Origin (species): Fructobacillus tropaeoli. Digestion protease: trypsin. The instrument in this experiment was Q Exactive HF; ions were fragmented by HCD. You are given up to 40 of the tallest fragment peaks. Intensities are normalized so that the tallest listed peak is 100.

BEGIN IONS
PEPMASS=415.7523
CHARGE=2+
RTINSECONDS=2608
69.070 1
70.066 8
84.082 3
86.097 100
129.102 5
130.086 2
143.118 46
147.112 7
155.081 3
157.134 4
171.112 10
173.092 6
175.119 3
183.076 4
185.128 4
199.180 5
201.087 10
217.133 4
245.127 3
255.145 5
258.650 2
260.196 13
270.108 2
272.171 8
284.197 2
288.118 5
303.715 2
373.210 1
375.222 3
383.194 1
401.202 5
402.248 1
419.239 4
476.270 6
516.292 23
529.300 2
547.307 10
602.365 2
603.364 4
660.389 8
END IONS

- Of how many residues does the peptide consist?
  The peptide has 8 residues.

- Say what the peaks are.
  84.082: imm K-NH3, 86.097: imm L/I, 129.102: y_1-H2O, 130.086: y_1-NH3, 143.118: a_2, 147.112: y_1, 155.081: internal AT-H2O, 157.134: internal LA-CO, 171.112: b_2, 173.092: internal AT, 185.128: internal LA, 260.196: y_2, 270.108: internal ATD-H2O, 284.197: b_3, 288.118: internal ATD, 375.222: y_3, 401.202: internal LATD, 476.270: y_4, 529.300: y_5-H2O, 547.307: y_5, 660.389: y_6

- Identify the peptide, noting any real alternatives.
  GLLATDLK (0.99)